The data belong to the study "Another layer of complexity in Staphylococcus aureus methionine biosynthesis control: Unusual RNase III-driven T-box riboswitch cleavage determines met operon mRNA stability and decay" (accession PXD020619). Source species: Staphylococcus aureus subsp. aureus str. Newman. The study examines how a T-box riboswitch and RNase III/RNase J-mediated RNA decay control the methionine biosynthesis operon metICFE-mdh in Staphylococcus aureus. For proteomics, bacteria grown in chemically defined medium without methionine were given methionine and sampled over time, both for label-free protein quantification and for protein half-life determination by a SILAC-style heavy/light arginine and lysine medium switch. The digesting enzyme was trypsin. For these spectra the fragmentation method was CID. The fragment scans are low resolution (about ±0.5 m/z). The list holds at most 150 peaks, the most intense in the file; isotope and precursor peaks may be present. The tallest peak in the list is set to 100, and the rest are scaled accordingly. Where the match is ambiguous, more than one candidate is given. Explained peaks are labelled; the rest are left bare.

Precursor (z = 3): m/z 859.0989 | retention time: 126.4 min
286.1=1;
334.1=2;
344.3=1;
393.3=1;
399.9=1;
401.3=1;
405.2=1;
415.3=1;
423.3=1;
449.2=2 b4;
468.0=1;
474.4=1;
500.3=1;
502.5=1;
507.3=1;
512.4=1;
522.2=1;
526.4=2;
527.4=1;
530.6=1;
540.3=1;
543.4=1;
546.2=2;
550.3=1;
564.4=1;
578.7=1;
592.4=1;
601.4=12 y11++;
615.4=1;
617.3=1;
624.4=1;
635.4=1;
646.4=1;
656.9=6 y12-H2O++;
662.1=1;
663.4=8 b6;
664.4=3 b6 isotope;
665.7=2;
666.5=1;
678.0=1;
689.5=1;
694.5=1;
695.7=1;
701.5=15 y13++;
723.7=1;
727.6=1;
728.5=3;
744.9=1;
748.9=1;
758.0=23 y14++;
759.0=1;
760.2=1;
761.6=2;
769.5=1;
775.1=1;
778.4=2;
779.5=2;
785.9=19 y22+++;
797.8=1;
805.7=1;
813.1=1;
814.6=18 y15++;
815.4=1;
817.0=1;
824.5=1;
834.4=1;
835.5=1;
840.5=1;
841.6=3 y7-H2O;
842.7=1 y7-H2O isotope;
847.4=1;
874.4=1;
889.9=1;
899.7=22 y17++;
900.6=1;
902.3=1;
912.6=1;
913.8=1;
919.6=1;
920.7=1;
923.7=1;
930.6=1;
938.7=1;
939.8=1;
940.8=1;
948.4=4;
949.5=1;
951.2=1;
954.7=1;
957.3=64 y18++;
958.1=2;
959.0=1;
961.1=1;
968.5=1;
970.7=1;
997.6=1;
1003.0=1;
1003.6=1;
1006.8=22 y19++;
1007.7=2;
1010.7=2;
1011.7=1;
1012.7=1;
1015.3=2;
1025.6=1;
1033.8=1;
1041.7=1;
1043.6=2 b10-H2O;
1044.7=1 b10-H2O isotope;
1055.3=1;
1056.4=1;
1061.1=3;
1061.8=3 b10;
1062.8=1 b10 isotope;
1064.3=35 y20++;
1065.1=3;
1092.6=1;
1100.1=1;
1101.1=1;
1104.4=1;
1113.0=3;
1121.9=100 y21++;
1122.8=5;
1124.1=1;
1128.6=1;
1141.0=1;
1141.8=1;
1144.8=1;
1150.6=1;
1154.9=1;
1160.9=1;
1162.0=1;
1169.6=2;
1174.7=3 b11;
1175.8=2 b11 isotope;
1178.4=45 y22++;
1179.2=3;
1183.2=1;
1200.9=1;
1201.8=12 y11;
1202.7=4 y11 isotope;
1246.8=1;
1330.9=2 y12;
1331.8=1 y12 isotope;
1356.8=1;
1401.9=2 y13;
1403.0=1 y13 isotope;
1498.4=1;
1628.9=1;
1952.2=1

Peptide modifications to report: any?
Yes, it is modified: a heavy SILAC label on K24.

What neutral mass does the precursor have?
2574.275 Da [(m/z − 1.00728) × 3].

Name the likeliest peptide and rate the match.
1) GYLDDVDGLIIAEPTGSGIYYAHK(+8) [0.99]